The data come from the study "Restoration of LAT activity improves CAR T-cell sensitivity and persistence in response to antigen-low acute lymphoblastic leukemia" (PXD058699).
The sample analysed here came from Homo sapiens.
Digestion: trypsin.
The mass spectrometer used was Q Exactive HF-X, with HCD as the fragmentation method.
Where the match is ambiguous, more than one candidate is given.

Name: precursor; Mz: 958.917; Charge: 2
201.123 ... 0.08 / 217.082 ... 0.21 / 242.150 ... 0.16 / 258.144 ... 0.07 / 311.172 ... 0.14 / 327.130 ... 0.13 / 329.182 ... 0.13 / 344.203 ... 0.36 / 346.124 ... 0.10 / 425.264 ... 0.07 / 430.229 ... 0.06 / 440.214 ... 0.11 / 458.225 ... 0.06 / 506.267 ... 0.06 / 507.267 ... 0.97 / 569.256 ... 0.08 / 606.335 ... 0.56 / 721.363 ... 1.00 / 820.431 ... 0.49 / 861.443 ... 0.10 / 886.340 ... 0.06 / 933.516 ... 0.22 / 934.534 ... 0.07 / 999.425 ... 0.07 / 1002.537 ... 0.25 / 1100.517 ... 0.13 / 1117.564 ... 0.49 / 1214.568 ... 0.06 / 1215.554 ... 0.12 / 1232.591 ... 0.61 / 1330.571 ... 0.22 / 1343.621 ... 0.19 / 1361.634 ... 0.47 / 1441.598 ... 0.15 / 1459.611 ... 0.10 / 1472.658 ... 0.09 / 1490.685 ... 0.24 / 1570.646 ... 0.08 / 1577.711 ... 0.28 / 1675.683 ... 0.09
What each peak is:
- 201.123: LS internal
- 217.082: SE internal
- 242.150: b3
- 258.144: GLS internal
- 311.172: b4-H2O
- 329.182: b4
- 344.203: y2
- 346.124: SEE internal
- 430.229: a5
- 440.214: b5-H2O
- 458.225: b5
- 507.267: y3
- 569.256: b6-H2O
- 606.335: y4
- 721.363: y5
- 820.431: y6
- 886.340: b9-H3PO4
- 933.516: y7
- 999.425: b10-H3PO4
- 1002.537: y8-H3PO4
- 1100.517: y8
- 1117.564: y9-H3PO4
- 1232.591: y10-H3PO4
- 1330.571: y10
- 1361.634: y11-H3PO4
- 1441.598: y11-H2O
- 1459.611: y11
- 1490.685: y12-H3PO4
- 1570.646: y12-H2O
- 1577.711: y13-H3PO4
- 1675.683: y13
Best match: AGLSEEDDS[+79.9663]LVDVYYR[+6.0201]
ID confidence: 99%
Mods: phosphorylation on S9 and a heavy SILAC label on R16 | Share of listed intensity explained: 90% | Cleavages seen: 11 of 15 | Protein match: Protein RRP5 homolog (PDCD11, Q14690) | Position in protein: 1490-1505 | Organism: Homo sapiens | Observed mass: 1915.819 Da | Residues the ladder does not order: A1-L3, Y15-R16